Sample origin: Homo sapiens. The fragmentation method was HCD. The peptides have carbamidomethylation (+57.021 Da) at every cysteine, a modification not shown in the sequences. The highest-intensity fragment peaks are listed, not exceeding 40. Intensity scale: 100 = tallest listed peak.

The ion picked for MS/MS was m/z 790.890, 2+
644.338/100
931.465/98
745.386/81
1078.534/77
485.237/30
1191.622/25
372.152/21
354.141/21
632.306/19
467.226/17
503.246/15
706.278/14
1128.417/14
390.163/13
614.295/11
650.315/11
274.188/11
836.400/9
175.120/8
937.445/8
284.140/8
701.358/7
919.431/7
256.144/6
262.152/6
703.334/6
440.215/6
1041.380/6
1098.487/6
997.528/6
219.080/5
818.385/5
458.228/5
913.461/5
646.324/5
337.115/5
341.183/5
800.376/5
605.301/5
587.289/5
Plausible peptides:
  SGSSALFWTPSGEVR	0.99
Modifications: none | Elemental formula: C70H105N19O23 | Calculated mass: 1579.7631 Da | Share of listed intensity explained: 76% | Species: Homo sapiens | Observed mass: 1579.765 Da | Order taken from the database: S1-A5, P10-E13
Matched peaks: y1 = 175.120; y2 = 274.188; y6 = 644.338; y7 = 745.386; y8 = 931.465; y9 = 1078.534; y10 = 1191.622; b5 = 390.163; b6 = 503.246; b7 = 650.315; b8 = 836.400; b9 = 937.445; y8-H2O = 913.461; b5-H2O = 372.152; b6-H2O = 485.237; b7-H2O = 632.306; b8-H2O = 818.385; b9-H2O = 919.431